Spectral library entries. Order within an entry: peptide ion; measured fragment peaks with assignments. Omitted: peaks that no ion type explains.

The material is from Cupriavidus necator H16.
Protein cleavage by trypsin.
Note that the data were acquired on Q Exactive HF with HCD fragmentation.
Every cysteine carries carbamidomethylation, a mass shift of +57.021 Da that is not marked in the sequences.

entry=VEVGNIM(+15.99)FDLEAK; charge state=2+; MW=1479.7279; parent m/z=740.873
ProductMz	int	assignment
102.055	62	Imm-E
120.081	69	Imm-F
129.102	86	y1-H2O
130.086	34	y1-NH3
147.113	101	y1
157.097	32	int VG
172.072	35	int GN
200.140	54	y2-H2O
201.124	545	a2
218.150	170	y2
229.118	999	b2
271.140	132	int VGN
328.187	60	b3
329.182	46	y3-H2O
347.193	66	y3
400.183	28	int EVGN
460.277	110	y4
482.225	73	b5-NH3
499.252	27	b5
575.304	95	y5
595.310	31	b6-NH3
618.304	28	y11-NH3^2
626.816	49	y11^2
722.372	209	y6
759.364	27	b7
805.410	134	y7-CH4SO
869.407	323	y7
918.493	62	y8-CH4SO
982.493	102	y8
1032.533	50	y9-CH4SO
1089.558	172	y10-CH4SO
1096.535	80	y9
1153.557	278	y10
1188.625	100	y11-CH4SO
1252.627	145	y11
ID confidence: confident, 99%

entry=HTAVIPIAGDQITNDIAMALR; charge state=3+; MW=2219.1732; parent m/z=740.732
ProductMz	int	assignment
157.134	35	int IA-CO
173.056	53	int GD
175.119	161	y1
183.149	122	int IP-CO
185.129	34	int IA
197.129	31	int IT-H2O
211.144	76	int IP
215.139	33	int IT
216.098	31	int TN
239.114	112	b2
244.093	196	int DQ
272.160	29	int TAV
282.182	61	int PIA
288.203	88	y2
301.114	90	int GDQ
310.152	34	b3
310.182	203	b6^2
331.125	60	int TND
359.240	130	y3
366.724	70	b7^2
372.151	109	int AGDQ
381.224	29	a4
386.216	51	y7-H2O^2
402.243	83	b8^2
409.220	244	b4
430.753	29	b9^2
454.230	135	int PIAGD
490.281	138	y4
494.308	87	a5
504.293	101	b5-H2O
522.304	783	b5
561.318	320	y5
582.289	110	int PIAGDQ
619.357	53	b6
674.402	214	y6
714.430	35	b7-H2O
732.441	285	b7
785.469	35	b8-H2O
789.429	184	y7
803.479	152	b8
860.501	59	b9
903.472	319	y8
975.526	101	b10
987.493	88	y9-NH3
1004.520	999	y9
1103.586	260	b11
1117.605	294	y10
1216.671	56	b12
1228.636	50	y11-NH3
1245.667	43	y11
1400.692	28	y13-NH3
1417.714	61	y13
1488.749	44	y14
ID confidence: confident, 99%